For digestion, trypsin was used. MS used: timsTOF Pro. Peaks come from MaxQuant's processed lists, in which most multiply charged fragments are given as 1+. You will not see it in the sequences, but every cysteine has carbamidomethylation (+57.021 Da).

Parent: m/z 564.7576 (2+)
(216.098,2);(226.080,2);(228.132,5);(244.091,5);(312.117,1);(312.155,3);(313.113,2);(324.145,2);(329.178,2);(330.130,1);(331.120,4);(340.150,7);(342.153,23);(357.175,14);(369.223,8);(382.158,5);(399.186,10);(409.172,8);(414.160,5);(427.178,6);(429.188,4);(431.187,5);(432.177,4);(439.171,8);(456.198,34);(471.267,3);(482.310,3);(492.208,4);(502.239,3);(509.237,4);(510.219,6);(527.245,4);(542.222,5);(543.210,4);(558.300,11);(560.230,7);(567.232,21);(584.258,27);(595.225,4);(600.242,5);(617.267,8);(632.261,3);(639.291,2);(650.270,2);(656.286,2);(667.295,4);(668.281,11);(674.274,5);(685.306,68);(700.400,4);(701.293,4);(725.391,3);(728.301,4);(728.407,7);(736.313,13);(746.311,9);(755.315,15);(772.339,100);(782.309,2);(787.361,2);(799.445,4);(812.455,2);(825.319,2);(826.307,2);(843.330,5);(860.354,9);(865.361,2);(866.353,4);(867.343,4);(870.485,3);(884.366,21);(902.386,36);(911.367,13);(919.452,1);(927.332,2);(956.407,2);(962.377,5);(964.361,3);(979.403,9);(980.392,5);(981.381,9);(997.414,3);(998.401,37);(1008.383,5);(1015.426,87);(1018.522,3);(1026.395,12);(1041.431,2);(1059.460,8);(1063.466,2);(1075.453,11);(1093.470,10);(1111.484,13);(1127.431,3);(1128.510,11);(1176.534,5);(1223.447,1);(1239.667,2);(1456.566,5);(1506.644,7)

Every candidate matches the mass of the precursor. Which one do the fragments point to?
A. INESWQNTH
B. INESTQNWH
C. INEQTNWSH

B, sequence INESTQNWH. Matched b and y ions by option: 5 for A, 9 for B and 5 for C.

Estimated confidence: 99%
Marked peaks: 342.153 = y2 +WH; 456.198 = y3 +N; 584.258 = y4 +Q; 685.306 = y5 +T; 772.339 = y6 +S; 1015.426 = y8 +NE; 228.132 = b2 +IN; 357.175 = b3 +E; 787.361 = b7; 324.145 = y2-H2O; 439.171 = y3-NH3; 567.232 = y4-NH3; 667.295 = y5-H2O; 668.281 = y5-NH3; 755.315 = y6-NH3; 884.366 = y7-NH3; 997.414 = y8-H2O; 998.401 = y8-NH3; 340.150 = b3-NH3; 427.178 = b4-NH3; 527.245 = b5-H2O; 656.286 = b6-NH3; 956.407 = b8-NH3; 329.178 = a3; 1128.510 = parent; 216.098 = int. NE-CO; 226.080 = int. NE-H2O; 244.091 = int. NE; 429.188 = int. QNW; 431.187 = int. STQN